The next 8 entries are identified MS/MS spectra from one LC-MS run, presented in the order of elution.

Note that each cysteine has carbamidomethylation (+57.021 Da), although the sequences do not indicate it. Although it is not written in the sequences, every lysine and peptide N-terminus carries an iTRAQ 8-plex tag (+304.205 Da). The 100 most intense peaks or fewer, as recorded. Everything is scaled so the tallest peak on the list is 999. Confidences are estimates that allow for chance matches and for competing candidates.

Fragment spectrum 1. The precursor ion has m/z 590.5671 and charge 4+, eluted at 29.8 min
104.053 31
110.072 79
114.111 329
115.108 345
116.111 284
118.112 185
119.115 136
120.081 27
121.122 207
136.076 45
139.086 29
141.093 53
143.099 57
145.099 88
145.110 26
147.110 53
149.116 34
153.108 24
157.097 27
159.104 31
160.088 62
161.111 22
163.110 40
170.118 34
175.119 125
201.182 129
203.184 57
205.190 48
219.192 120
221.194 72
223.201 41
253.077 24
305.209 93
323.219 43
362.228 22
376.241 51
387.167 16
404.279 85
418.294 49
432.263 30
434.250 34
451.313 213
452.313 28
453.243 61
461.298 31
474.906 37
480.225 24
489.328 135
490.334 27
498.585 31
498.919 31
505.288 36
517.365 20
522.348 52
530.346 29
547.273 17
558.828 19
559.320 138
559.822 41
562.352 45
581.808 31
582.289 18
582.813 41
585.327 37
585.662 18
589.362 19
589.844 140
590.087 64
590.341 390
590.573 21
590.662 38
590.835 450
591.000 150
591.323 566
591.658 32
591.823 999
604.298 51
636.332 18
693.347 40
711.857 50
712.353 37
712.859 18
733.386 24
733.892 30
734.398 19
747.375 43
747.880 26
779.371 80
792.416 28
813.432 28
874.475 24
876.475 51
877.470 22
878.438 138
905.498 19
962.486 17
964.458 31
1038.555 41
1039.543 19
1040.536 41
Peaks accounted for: 451.313 y1 +K, 522.348 y2 +A, 434.250 b1 +E, 505.288 b2 +A, 636.332 b3 +M, 693.347 b4 +G, 792.416 b5 +V, 905.498 b6 +L, 711.857 b10++, 474.906 b10+++, 747.375 b11++ +A, 498.585 b11+++, 104.053 Imm-M, 110.072 Imm-H, 305.209 tag ion, 114.111 tag reporter, 115.108 tag reporter, 116.111 tag reporter, 118.112 tag reporter, 119.115 tag reporter, 121.122 tag reporter, 452.313 y1 13C, 498.919 b11+++ 13C, 712.353 b10++ 13C, 712.859 b10++ 13C2, 747.880 b11++ 13C
Ranking: {"EAMGVLQHHDAVSGTAK": "99%"}
Mass error: -7.7 ppm | Matched intensity: 30% | Residues whose order the peaks leave open: Q7-D10, V12-T15

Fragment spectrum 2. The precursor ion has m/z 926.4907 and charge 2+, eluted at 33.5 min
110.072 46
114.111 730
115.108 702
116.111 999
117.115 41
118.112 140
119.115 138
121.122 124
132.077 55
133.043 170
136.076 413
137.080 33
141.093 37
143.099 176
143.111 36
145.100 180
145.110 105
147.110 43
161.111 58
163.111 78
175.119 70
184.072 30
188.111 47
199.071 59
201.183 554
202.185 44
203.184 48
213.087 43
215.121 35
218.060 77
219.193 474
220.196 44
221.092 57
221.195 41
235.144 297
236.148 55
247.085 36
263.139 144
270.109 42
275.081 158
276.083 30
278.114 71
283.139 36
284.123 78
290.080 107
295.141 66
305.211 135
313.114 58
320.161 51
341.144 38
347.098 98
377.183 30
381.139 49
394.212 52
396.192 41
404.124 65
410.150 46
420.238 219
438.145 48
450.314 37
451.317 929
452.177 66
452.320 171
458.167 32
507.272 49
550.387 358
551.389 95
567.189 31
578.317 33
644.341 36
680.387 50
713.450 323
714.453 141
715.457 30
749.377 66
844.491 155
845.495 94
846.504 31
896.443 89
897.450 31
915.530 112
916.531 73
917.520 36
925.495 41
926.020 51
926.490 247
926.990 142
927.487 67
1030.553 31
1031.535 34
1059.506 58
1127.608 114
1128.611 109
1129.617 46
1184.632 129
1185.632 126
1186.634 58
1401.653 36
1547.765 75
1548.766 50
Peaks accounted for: 451.317 y1 +K, 680.387 y3 +ND, 420.238 b1 +D, 507.272 b2 +S, 578.317 b3 +A, 749.377 b5 +GN, 896.443 b6 +F, 1059.506 b7 +Y, 1401.653 b10 +IND, 926.490 precursor++, 136.076 Imm-Y, 305.211 tag ion, 114.111 tag reporter, 115.108 tag reporter, 116.111 tag reporter, 117.115 tag reporter, 118.112 tag reporter, 119.115 tag reporter, 121.122 tag reporter, 137.080 Imm-Y 13C, 452.320 y1 13C, 897.450 b6 13C, 926.990 precursor++ 13C, 927.487 precursor++ 13C2
Ranking: {"DSAGNFYINDK": "99%"}
Mass error: +2.4 ppm | Matched intensity: 45% | Residues whose order the peaks leave open: G4-N5, N9-D10

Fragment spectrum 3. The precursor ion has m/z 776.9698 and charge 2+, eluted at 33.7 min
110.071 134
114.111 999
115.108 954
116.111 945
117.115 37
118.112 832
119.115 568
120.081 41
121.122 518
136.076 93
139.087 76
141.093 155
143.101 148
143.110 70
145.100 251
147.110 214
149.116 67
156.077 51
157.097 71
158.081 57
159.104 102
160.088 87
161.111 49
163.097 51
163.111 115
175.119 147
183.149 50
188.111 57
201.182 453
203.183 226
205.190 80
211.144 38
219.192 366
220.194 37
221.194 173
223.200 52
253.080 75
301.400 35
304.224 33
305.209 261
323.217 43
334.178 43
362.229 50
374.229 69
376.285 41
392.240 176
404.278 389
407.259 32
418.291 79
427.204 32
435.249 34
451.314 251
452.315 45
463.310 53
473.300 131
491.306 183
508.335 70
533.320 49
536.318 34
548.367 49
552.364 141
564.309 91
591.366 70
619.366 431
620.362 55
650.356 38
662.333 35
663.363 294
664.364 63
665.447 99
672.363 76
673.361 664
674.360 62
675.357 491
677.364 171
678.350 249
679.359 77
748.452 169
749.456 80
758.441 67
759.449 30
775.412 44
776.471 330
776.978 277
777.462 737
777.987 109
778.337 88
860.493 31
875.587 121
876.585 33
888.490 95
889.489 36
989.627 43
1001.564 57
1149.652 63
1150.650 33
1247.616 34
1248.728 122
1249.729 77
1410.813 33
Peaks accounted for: 451.314 y1 +K, 552.364 y2 +T, 665.447 y3 +I, 875.587 y5 +PI, 989.627 y6 +N, 1149.652 y7 +C, 404.278 b1 +V, 564.309 b2 +C, 678.350 b3 +N, 888.490 b5 +PI, 1001.564 b6 +I, 376.285 a1, 536.318 a2, 650.356 a3, 860.493 a5, 305.209 tag ion, 114.111 tag reporter, 115.108 tag reporter, 116.111 tag reporter, 117.115 tag reporter, 118.112 tag reporter, 119.115 tag reporter, 121.122 tag reporter, 452.315 y1 13C, 679.359 b3 13C, 876.585 y5 13C, 889.489 b5 13C, 1150.650 y7 13C
Ranking: {"VCNPIITK": "99%"}
Mass error: -1.1 ppm | Matched intensity: 43% | Residues whose order the peaks leave open: P4-I5

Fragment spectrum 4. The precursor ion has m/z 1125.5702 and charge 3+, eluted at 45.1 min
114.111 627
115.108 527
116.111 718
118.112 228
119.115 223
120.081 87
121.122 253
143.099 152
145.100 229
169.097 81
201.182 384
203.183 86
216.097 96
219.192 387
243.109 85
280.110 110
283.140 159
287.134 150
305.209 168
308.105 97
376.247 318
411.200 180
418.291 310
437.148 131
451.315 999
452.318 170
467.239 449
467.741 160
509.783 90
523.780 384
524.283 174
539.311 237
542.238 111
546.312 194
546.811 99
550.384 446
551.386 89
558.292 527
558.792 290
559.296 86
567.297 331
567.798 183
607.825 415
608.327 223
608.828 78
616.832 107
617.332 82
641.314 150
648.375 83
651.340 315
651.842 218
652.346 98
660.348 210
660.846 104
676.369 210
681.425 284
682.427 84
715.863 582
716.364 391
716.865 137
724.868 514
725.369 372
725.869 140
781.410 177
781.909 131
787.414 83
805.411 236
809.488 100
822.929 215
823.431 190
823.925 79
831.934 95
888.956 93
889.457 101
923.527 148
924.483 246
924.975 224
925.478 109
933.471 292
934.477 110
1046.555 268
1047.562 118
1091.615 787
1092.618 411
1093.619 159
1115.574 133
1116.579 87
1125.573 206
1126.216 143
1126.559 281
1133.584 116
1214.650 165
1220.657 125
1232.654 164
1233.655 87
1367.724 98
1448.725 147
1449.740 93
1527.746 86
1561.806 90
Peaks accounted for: 451.315 y1 +K, 550.384 y2 +V, 681.425 y3 +M, 809.488 y4 +Q, 923.527 y5 +N, 1091.615 y7 +PA, 546.312 y7++, 1220.657 y8 +E, 1367.724 y9 +F, 1527.746 y10 +C, 376.247 b1 +A, 539.311 b2 +Y, 676.369 b3 +H, 805.411 b4 +E, 933.471 b5 +Q, 467.239 b5++, 1046.555 b6 +L, 523.780 b6++, 1133.584 b7 +S, 567.297 b7++, 1232.654 b8 +V, 616.832 b8++, 660.348 b9++ +S, 1448.725 b10 +E, 724.868 b10++, 1561.806 b11 +I, 781.410 b11++, 831.934 b12++ +T, 888.956 b13++ +N, 1115.574 b7-H2O, 558.292 b7-H2O++, 1214.650 b8-H2O, 607.825 b8-H2O++, 651.340 b9-H2O++, 715.863 b10-H2O++, 822.929 b12-H2O++, 648.375 a3, 1125.573 precursor+++, 169.097 internal PA, 216.097 internal TN, 243.109 internal NQ, 280.110 internal CF-CO, 283.140 internal PAN, 287.134 internal TNA, 308.105 internal CF, 411.200 internal PANQ, 437.148 internal CFE, 542.238 internal PANQM, 305.209 tag ion, 114.111 tag reporter, 115.108 tag reporter, 116.111 tag reporter, 118.112 tag reporter, 119.115 tag reporter, 121.122 tag reporter, 452.318 y1 13C, 467.741 b5++ 13C, 524.283 b6++ 13C, 546.811 y7++ 13C, 551.386 y2 13C, 558.792 b7-H2O++ 13C, 559.296 b7-H2O++ 13C2, 567.798 b7++ 13C, 608.327 b8-H2O++ 13C, 608.828 b8-H2O++ 13C2, 617.332 b8++ 13C, 651.842 b9-H2O++ 13C, 652.346 b9-H2O++ 13C2, 660.846 b9++ 13C, 682.427 y3 13C, 716.364 b10-H2O++ 13C, 716.865 b10-H2O++ 13C2, 725.369 b10++ 13C, 725.869 b10++ 13C2, 781.909 b11++ 13C, 823.431 b12-H2O++ 13C, 889.457 b13++ 13C, 934.477 b5 13C, 1047.562 b6 13C, 1092.618 y7 13C, 1093.619 y7 13C2, 1116.579 b7-H2O 13C, 1233.655 b8 13C, 1449.740 b10 13C
Ranking: {"AYHEQLSVSEITNACFEPANQMVK": "99%"}
Mass error: -0.3 ppm | Matched intensity: 86% | Residues whose order the peaks leave open: P18-A19

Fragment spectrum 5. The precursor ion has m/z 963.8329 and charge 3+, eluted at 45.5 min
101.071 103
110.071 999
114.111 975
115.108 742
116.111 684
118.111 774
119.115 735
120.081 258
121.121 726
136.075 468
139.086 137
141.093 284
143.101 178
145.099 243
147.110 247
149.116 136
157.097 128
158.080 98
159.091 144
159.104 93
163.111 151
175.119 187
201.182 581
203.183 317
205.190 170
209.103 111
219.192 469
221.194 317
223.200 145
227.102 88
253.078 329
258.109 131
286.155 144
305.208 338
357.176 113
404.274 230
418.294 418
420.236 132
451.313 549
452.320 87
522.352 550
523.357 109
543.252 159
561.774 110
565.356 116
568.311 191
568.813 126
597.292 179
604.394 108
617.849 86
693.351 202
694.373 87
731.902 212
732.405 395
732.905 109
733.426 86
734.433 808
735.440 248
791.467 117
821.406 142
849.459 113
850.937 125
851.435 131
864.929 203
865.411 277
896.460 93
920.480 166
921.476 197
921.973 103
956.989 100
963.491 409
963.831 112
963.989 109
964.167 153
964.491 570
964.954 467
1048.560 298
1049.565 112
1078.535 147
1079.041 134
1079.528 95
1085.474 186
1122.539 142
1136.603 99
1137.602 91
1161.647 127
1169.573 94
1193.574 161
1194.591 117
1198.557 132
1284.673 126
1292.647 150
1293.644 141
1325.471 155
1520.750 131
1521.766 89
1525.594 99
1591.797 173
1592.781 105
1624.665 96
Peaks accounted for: 451.313 y1 +K, 522.352 y2 +A, 734.433 y4 +PD, 849.459 y5 +D, 1048.560 y7 +AQ, 1161.647 y8 +L, 418.294 b1 +I, 693.351 b3 +CD, 821.406 b4 +Q, 920.480 b5 +V, 1122.539 b7 +SD, 1193.574 b8 +A, 1292.647 b9 +V, 1520.750 b11 +LD, 1591.797 b12 +A, 864.929 b13++ +H, 921.476 b14++ +L, 956.989 b15++ +A, 1078.535 b17++ +QD, 963.831 precursor+++, 101.071 Imm-Q, 110.071 Imm-H, 114.111 tag reporter, 115.108 tag reporter, 116.111 tag reporter, 118.111 tag reporter, 119.115 tag reporter, 121.121 tag reporter, 452.320 y1 13C, 523.357 y2 13C, 735.440 y4 13C, 921.973 b14++ 13C, 964.167 precursor+++ 13C, 1049.565 y7 13C, 1079.041 b17++ 13C, 1293.644 b9 13C, 1521.766 b11 13C
Ranking: {"ICDQVSDAVLDAHLAQDPDAK": "99%"}
Mass error: -1.1 ppm | Matched intensity: 50% | Residues whose order the peaks leave open: C2-D3, S6-D7, L10-D11, P18-D19

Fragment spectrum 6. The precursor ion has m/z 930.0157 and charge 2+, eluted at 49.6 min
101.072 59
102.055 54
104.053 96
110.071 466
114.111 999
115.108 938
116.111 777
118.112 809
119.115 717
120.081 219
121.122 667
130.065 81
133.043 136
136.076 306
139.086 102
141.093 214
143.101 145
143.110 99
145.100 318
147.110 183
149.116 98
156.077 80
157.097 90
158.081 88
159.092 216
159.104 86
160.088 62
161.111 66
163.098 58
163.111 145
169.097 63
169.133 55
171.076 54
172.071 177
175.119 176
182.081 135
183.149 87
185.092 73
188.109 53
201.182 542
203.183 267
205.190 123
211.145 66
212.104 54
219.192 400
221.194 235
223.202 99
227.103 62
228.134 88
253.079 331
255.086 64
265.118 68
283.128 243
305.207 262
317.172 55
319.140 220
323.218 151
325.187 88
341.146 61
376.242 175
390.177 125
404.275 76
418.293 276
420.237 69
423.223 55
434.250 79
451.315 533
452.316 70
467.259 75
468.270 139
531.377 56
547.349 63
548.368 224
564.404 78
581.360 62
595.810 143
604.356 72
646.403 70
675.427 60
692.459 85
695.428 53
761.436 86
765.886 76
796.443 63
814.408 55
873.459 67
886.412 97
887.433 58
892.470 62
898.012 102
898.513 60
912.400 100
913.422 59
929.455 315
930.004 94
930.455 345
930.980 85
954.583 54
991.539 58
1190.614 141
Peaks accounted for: 451.315 y1 +K, 418.293 b1 +L, 531.377 b2 +I, 646.403 b3 +D, 892.470 b5 +DM, 991.539 b6 +V, 898.012 precursor-CH4SO++, 930.004 precursor++, 101.072 Imm-Q, 104.053 Imm-M, 114.111 tag reporter, 115.108 tag reporter, 116.111 tag reporter, 118.112 tag reporter, 119.115 tag reporter, 121.122 tag reporter, 452.316 y1 13C, 898.513 precursor-CH4SO++ 13C
Ranking: {"LIDDMVAQAM(+15.99)K": "90%"}
Mass error: +0.8 ppm | Matched intensity: 37% | Residues whose order the peaks leave open: D4-M5, A7-M10

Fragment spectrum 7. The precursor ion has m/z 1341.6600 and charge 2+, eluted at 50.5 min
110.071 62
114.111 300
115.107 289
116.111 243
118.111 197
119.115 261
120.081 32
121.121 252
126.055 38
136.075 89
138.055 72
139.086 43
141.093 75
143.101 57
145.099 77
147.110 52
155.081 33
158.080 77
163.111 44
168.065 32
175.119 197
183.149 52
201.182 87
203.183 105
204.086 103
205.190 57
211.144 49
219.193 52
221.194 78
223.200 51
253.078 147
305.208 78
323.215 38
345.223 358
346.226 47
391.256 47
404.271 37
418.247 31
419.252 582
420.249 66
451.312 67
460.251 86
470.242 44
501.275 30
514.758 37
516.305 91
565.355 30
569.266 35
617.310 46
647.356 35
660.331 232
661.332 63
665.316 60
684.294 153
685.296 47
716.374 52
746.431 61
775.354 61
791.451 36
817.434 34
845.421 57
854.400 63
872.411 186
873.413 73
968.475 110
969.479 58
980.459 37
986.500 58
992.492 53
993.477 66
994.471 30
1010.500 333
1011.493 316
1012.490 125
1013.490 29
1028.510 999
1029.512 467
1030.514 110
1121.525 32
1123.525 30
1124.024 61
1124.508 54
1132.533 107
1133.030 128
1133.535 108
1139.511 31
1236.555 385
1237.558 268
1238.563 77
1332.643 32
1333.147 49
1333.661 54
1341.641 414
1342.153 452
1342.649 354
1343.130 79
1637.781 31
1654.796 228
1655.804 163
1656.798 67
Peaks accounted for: 175.119 y1 +R, 345.223 y3 +AV, 460.251 y4 +D, 660.331 y6 +AE, 775.354 y7 +D, 1028.510 y9 +PR, 1132.533 y20++, 419.252 b1 +N, 516.305 b2 +P, 817.434 b5 +PGF, 1654.796 b12, 1010.500 y9-H2O, 1123.525 y20-H2O++, 1124.024 y20-NH3++, 1637.781 b12-NH3, 391.256 a1, 1332.643 precursor-H2O++, 155.081 internal PG, 569.266 internal PRDAE, 617.310 internal PPGFAF, 684.294 internal PRDAED, 114.111 tag reporter, 115.107 tag reporter, 116.111 tag reporter, 118.111 tag reporter, 119.115 tag reporter, 121.121 tag reporter, 346.226 y3 13C, 661.332 y6 13C, 685.296 internal PRDAED 13C, 1029.512 y9 13C, 1030.514 y9 13C2, 1133.030 y20++ 13C, 1133.535 y20++ 13C2, 1333.147 precursor-H2O++ 13C, 1655.804 b12 13C, 1656.798 b12 13C2
Ranking: {"NPPGFAFVEFEDPRDAEDAVR": "99%"}
Mass error: +1.0 ppm | Matched intensity: 54% | Residues whose order the peaks leave open: P3-F5, A6-D12, P13-R14, A16-E17, A19-V20

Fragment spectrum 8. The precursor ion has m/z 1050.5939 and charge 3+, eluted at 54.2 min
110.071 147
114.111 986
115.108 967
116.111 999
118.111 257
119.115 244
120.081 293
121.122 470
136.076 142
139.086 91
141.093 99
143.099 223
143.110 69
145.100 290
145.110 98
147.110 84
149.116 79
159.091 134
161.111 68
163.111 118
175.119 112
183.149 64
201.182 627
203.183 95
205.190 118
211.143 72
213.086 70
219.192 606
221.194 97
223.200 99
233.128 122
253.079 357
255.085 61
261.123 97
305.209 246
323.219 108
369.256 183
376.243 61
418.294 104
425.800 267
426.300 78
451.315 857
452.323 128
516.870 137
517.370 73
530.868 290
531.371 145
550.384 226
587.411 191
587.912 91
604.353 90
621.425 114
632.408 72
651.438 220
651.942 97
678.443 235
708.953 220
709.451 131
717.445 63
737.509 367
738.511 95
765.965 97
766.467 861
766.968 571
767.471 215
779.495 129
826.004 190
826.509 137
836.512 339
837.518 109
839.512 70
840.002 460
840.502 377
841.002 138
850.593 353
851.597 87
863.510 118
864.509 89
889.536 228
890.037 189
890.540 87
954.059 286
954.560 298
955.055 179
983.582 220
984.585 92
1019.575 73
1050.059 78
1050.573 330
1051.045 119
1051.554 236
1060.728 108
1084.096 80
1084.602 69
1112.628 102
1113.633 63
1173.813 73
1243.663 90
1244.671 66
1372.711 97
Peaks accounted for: 451.315 y1 +K, 550.384 y2 +V, 621.425 y3 +A, 678.443 y4 +G, 779.495 y5 +T, 836.512 y6 +G, 983.582 y7 +F, 1112.628 y8 +E, 1243.663 y9 +M, 1372.711 y10 +E, 737.509 b1 +K, 369.256 b1++, 850.593 b2 +L, 425.800 b2++, 1060.728 b4 +PI, 530.868 b4++, 1173.813 b5 +L, 587.411 b5++, 651.438 b6++ +Q, 708.953 b7++ +D, 766.467 b8++ +D, 840.002 b9++ +F, 889.536 b10++ +V, 954.059 b11++ +E, 1019.575 b12++ +M, 1084.096 b13++ +E, 183.149 internal LP-CO, 211.143 internal LP, 114.111 tag reporter, 115.108 tag reporter, 116.111 tag reporter, 118.111 tag reporter, 119.115 tag reporter, 121.122 tag reporter, 426.300 b2++ 13C, 452.323 y1 13C, 531.371 b4++ 13C, 587.912 b5++ 13C, 651.942 b6++ 13C, 709.451 b7++ 13C, 738.511 b1 13C, 766.968 b8++ 13C, 767.471 b8++ 13C2, 837.518 y6 13C, 840.502 b9++ 13C, 841.002 b9++ 13C2, 851.597 b2 13C, 890.037 b10++ 13C, 890.540 b10++ 13C2, 954.560 b11++ 13C, 955.055 b11++ 13C2, 984.585 y7 13C, 1084.602 b13++ 13C, 1113.633 y8 13C, 1244.671 y9 13C
Ranking: {"KLPILQDDFVEMEFGTGAVK": "99%"}
Mass error: -0.4 ppm | Matched intensity: 67% | Residues whose order the peaks leave open: P3-I4

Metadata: Sample origin: Penaeus vannamei. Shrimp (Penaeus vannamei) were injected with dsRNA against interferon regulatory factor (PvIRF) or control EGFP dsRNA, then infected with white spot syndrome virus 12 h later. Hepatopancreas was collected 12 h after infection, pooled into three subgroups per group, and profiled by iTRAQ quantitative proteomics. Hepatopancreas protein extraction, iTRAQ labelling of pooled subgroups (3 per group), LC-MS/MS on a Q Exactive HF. The proteins were cleaved with trypsin. These spectra were measured on Q Exactive HF.